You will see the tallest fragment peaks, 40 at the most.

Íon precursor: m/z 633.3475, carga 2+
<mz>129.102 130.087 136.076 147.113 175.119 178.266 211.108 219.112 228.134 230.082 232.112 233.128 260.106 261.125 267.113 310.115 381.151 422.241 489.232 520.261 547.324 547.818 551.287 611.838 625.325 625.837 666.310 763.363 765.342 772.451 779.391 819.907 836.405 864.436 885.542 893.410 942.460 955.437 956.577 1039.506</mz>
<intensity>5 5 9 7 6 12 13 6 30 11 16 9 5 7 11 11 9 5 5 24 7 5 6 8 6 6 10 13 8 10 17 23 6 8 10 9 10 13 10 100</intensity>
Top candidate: (+43.01)-EHALAQAELLK - 85%
Mods: carbamylation on the N-terminus
Monoisotopic mass: 1264.6776 Da
Cleavages seen: 6 of 10
From protein: Secretory carrier-associated membrane protein 1 (Scamp1, Q8K021)
Organism: Mus musculus
Observed mass: 1264.680 Da
Annotated peaks: 129.102: y1-H2O+ | 130.087: y1-NH3+ | 147.113: y1+ | 310.115: b2+ | 381.151: b3+ | 547.324: y10++ | 551.287: b10-H2O++ | 772.451: y7+ | 885.542: y8+ | 893.410: b8+ | 956.577: y9+

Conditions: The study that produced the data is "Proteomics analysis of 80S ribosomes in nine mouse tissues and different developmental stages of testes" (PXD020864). Material from Mus musculus was analysed. 80S monosomes isolated; proteins extracted in urea buffer, trypsin digested, desalted on tC18 Sep-Pak; nanoLC (Easy-nLC 1200, PepMap C18 trap and 25 cm analytical column) coupled to Orbitrap Fusion Lumos. The sample: material: brain; time: adult; extract: 80S ribosome (monosome) proteins. Protein digestion was performed with trypsin. Setup: Orbitrap Fusion Lumos, HCD.